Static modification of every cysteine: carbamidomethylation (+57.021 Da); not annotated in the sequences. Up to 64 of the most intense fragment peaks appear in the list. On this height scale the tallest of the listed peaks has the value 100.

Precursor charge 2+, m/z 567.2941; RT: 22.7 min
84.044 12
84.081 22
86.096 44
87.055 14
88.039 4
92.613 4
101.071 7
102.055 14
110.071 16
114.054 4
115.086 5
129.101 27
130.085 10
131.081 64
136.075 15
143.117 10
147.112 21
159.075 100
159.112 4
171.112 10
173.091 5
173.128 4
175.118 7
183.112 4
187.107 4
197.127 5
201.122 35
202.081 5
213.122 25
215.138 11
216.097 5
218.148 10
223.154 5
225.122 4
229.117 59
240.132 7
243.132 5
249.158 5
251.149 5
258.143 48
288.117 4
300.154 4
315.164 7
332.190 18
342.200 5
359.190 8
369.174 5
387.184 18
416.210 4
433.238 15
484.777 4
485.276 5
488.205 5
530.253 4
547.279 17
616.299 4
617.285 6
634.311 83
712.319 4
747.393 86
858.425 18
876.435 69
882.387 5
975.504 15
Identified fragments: 84.044: imm. E-H2O | 84.081: imm. K-NH3 | 86.096: imm. L/I | 87.055: imm. N | 102.055: imm. E | 129.101: y1-H2O | 130.085: y1-NH3 | 131.081: a2 | 143.117: int. AV-CO | 147.112: y1 | 159.075: b2 | 171.112: int. AV | 201.122: y2-NH3 | 202.081: int. SN | 215.138: int. EL-CO | 216.097: int. NT | 218.148: y2 | 225.122: int. EL-H2O | 229.117: int. VE | 240.132: b3-H2O | 243.132: int. EL | 258.143: b3 | 300.154: int. AVE | 315.164: y3-NH3 | 332.190: y3 | 342.200: int. VEL | 359.190: a4 | 369.174: b4-H2O | 387.184: b4 | 416.210: y4-NH3 | 433.238: y4 | 530.253: y5-NH3 | 547.279: y5 | 616.299: y6-H2O | 617.285: y6-NH3 | 634.311: y6 | 747.393: y7 | 858.425: y8-H2O | 876.435: y8 | 975.504: y9
Ranking: {"SAVELSNTNAK": 0.99}
Mods: none
Monoisotopic mass: 1132.5724 Da
Precursor error: +1.1 ppm
Explained intensity: 85%
Backbone bonds with an ion: 9 of 10
Precursor neutral mass: 1132.574 Da
Residues whose order the peaks leave open: S1-A2

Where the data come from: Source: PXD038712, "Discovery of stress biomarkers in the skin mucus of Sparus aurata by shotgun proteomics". This one is from Sparus aurata. The sample: material: skin mucus; treatment: hypoxia. The protein sample was treated with trypsin for digestion. The data come from Q Exactive.